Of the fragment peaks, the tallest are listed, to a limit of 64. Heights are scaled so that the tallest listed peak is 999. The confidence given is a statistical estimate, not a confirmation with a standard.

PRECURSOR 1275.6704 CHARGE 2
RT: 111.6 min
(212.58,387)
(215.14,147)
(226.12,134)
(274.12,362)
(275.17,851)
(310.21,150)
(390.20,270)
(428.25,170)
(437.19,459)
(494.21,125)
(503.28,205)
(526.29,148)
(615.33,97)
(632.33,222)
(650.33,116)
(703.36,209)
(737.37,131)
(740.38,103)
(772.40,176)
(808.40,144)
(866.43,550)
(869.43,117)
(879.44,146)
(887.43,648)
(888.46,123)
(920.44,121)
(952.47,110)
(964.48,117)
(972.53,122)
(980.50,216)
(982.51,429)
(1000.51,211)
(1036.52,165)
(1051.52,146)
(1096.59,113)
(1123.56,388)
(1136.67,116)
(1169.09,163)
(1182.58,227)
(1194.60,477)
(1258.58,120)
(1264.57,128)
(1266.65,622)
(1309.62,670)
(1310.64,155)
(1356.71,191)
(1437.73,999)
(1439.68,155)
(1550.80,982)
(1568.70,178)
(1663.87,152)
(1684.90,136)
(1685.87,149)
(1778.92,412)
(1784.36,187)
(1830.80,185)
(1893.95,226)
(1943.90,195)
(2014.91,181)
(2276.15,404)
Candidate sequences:
* LTLSELDDIIKN[+0.9840]ASGIYAEIDGAK - 90%
Modifications: deamidation on N12
Theoretical neutral mass: 2549.3112 Da
Mass error: +5.9 ppm
Species: Homo sapiens
Order taken from the database: L1-T2, L3-L6, G15-I16, G22-K24
Explained peaks: b2 at 215.14, y3 at 275.17, b3-H2O at 310.21, y4 at 390.20, internal-IKN[+0.9840]A at 428.25, y5 at 503.28, b5-H2O at 526.29, y6 at 632.33, y7 at 703.36, b7 at 772.40, y8 at 866.43, b8-H2O at 869.43, b8 at 887.43, b9-H2O at 982.51, b9 at 1000.51, y10 at 1036.52, y11 at 1123.56, y12 at 1194.60, parent-H2O(2+) at 1266.65, y13 at 1309.62, b12 at 1356.71, y14 at 1437.73, y15 at 1550.80, y16 at 1663.87, b16 at 1684.90, y17 at 1778.92, y18 at 1893.95, b21 at 2276.15

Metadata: The analysed material came from Homo sapiens. Recorded for this sample: material: lung tissue; clinical group: adjacent non-malignant lung tissue; method: nanoLC-MS/MS, Q Exactive Plus, data-dependent, label-free. Proteins were digested with trypsin. Fragmentation type: HCD.